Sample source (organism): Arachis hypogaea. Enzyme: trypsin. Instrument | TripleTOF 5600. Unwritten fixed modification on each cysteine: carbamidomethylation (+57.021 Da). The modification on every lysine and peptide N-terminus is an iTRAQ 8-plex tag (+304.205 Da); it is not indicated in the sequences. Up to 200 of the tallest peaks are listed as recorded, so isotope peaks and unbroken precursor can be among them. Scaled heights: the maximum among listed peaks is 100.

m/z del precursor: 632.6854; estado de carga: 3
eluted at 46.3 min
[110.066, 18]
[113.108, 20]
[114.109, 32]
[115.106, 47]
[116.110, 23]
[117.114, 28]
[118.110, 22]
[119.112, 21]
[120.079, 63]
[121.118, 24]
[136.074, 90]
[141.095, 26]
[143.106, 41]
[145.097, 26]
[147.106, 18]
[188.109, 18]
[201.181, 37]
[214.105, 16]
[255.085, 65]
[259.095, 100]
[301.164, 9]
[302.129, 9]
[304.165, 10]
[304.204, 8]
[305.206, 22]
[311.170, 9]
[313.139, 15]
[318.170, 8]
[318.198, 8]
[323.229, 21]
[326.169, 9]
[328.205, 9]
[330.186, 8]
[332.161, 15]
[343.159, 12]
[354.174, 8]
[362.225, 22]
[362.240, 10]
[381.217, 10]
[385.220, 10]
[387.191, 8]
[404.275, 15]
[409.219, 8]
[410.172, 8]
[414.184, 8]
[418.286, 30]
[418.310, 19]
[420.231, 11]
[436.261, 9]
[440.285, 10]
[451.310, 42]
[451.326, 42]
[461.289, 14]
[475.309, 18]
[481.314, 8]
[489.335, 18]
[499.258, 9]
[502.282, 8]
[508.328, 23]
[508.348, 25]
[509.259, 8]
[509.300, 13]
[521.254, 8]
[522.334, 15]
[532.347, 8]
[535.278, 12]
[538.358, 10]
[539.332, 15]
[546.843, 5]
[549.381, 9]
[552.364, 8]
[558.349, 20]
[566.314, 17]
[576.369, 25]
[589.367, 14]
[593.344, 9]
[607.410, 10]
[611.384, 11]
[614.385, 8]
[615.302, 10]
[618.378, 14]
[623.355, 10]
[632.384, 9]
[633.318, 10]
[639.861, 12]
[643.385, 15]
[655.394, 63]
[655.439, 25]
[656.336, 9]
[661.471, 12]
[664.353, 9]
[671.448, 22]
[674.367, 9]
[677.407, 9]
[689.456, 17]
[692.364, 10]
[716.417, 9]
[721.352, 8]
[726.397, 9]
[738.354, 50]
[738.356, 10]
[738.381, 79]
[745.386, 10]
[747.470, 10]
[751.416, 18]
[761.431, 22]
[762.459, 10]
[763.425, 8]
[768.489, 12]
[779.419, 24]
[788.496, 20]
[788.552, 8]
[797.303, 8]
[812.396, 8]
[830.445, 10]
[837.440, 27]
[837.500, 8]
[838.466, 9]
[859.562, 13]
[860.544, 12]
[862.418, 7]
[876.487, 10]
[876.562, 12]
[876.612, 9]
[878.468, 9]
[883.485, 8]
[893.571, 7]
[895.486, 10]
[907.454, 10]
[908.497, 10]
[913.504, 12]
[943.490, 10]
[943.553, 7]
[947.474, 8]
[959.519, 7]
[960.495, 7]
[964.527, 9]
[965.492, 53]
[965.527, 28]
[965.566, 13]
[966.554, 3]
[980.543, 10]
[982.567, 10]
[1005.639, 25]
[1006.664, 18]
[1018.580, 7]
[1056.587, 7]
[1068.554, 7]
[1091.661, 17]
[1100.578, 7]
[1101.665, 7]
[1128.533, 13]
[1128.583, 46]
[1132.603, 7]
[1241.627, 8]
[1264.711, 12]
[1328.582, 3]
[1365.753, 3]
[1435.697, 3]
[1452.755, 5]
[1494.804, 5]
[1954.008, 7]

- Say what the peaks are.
  113.108 reporter, 114.109 reporter, 115.106 reporter, 116.110 reporter, 117.114 reporter, 118.110 reporter, 119.112 reporter, 121.118 reporter, 136.074 Y immonium, 362.240 b1, 451.326 y1, 481.314 a2, 508.348 y2, 509.300 b2, 623.355 b3, 721.352 b4-NH3, 738.381 b4, 768.489 y4, 837.440 b5, 908.497 b6, 965.492 b7, 1100.578 a8, 1128.583 b8

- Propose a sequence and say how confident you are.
    GFNDVAGYIFGK (99%)